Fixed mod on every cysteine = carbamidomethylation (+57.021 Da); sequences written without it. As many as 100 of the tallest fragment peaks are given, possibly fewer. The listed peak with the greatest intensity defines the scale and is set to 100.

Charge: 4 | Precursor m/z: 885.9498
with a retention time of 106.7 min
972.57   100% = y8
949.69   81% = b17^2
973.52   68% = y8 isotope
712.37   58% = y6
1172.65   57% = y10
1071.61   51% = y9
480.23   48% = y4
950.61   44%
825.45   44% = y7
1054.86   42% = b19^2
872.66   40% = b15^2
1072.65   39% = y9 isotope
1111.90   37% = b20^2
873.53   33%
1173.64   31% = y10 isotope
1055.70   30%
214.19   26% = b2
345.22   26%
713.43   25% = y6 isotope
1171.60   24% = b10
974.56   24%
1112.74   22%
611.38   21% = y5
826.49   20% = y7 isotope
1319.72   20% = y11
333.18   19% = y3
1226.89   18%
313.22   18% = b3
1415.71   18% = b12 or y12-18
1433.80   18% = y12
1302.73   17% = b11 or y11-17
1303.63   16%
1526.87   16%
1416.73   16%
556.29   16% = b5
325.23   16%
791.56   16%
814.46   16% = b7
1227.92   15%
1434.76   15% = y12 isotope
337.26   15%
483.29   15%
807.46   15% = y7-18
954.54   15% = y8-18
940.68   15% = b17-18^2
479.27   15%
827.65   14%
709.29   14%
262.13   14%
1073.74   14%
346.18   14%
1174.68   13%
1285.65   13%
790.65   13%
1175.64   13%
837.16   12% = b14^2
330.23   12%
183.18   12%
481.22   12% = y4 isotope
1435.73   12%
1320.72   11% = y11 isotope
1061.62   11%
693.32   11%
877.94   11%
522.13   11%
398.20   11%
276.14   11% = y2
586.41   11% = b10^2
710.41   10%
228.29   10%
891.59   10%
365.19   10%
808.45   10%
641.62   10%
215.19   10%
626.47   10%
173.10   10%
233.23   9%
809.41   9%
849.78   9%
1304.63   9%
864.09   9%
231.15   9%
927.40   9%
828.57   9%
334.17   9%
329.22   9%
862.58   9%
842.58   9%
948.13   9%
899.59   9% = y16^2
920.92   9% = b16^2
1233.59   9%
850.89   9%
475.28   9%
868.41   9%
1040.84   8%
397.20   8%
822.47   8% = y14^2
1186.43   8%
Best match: VNVKN(+0.98)EEIDEMIKEAPGPINFTVFLTMFGEK
Conf.: 0.85
Runners-up: VN(+0.98)VKNEEIDEMIKEAPGPINFTVFLTMFGEK, probability 0.10
These differ only in where the modification sits.
Modified residues: deamidation on N5 | Precursor mass error: +3.8 ppm | Explained intensity: 57% | Bond coverage: 20 of 30 | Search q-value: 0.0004 | Protein match: Myosin regulatory light chain 2, ventricular/cardiac muscle isoform (MYL2, P10916) | Position in protein: 59-89 | Protein's organism: Homo sapiens | Neutral mass: 3539.770 Da

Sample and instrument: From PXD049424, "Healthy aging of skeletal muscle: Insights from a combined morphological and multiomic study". Sample species: Homo sapiens. Label-free proteomic profiling of healthy human skeletal muscle biopsies from two groups, to describe molecular differences in muscle under physiological conditions. The proteomes of the two groups were compared as part of a combined morphological, transcriptomic and proteomic study. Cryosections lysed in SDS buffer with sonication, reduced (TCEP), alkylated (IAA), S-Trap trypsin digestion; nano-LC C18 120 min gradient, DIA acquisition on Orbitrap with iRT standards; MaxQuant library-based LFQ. Sample details: material: skeletal muscle biopsy; clinical group: healthy (no neuromuscular disorder); extract: whole tissue protein lysate, tryptic digest. The peptides come from proteins digested with trypsin. Which instrument and fragmentation? Orbitrap Fusion Lumos and HCD. Fragments were measured at unit resolution, so match them within 0.5 m/z.